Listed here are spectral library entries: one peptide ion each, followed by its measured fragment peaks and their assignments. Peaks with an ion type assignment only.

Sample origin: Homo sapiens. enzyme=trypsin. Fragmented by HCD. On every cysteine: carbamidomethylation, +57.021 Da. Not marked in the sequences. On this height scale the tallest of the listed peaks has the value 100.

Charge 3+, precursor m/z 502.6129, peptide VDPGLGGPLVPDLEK
102.056 9 imm(E)
129.103 12 y1-H2O
130.087 9 y1-NH3
147.113 18 y1
155.082 14 internal PG
187.108 19 a2
211.145 6 internal PL
213.087 16 internal DP
215.103 18 b2
215.138 7 internal LE-CO
243.134 8 internal LE
258.145 7 y2-H2O
268.166 9 internal PGL
276.155 7 y2
301.164 37 y5 2+
325.188 7 internal PGLG
326.170 13 internal PDL
382.209 13 internal PGLGG
389.240 17 y3
455.215 13 internal PDLE
479.264 6 internal PGLGGP
504.267 9 y4
596.305 26 b7
601.320 100 y5
646.367 6 y13 2+
700.389 19 y6
806.441 14 b9
Probability correct: 99%

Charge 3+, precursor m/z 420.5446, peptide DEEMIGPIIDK
102.056 11 imm(E)
104.053 10 imm(M)
127.087 17 internal GP-CO
129.103 24 y1-H2O
130.087 17 y1-NH3
147.113 40 y1
155.082 19 internal GP
183.150 26 internal PI-CO
211.145 17 internal PI
217.082 39 a2
233.097 8 internal EM-CO
244.129 6 y2-H2O
245.077 62 b2
261.092 7 internal EM
262.140 54 y2
268.166 15 internal IGP
293.185 46 y5 2+
321.696 6 y6 2+
356.108 12 b3-H2O
374.120 100 b3
375.225 55 y3
439.256 7 internal PIID
487.147 5 b4-H2O
488.309 37 y4
505.161 13 b4
585.362 25 y5
642.383 34 y6
Probability correct: 99%

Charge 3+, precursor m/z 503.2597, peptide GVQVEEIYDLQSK
101.072 14 imm(Q)
102.056 27 imm(E)
129.103 64 a2
130.087 18 y1-NH3
136.076 100 imm(Y)
147.113 29 y1
157.097 14 b2
200.140 10 internal VQ-CO
201.124 20 internal VE-CO
211.108 6 internal VE-H2O
228.135 8 internal VQ
229.118 16 internal VE
234.146 16 y2
241.082 12 internal EE-H2O
242.151 6 internal LQ
259.093 11 internal EE
279.098 10 internal YD
285.156 20 b3
344.192 10 y3-H2O
345.178 7 y3-NH3
357.175 10 internal QVE
362.206 10 y3
377.193 7 y6 2+
392.182 6 internal IYD
475.289 25 y4
590.316 47 y5
624.300 6 b6-H2O
642.313 10 b6
753.380 45 y6
Probability correct: 99%

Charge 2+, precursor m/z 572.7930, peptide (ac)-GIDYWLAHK
110.071 28 imm(H)
129.102 10 y1-H2O
130.086 7 y1-NH3
136.075 16 imm(Y)
147.113 9 y1
159.092 22 imm(W)
181.108 4 internal AH-CO
185.129 100 a2
195.113 8 b2-H2O
201.123 4 internal ID-CO
209.103 18 internal AH
213.123 10 b2
229.120 3 internal ID
251.103 11 internal DY-CO
266.161 15 y2-H2O
279.098 4 internal DY
284.172 37 y2
328.151 20 b3
337.198 3 y3-H2O
350.151 5 internal YW
355.209 23 y3
465.177 16 internal DYW
468.294 12 y4
578.262 8 internal IDYW
654.370 13 y5
817.434 9 y6
932.464 20 y7
Probability correct: 99%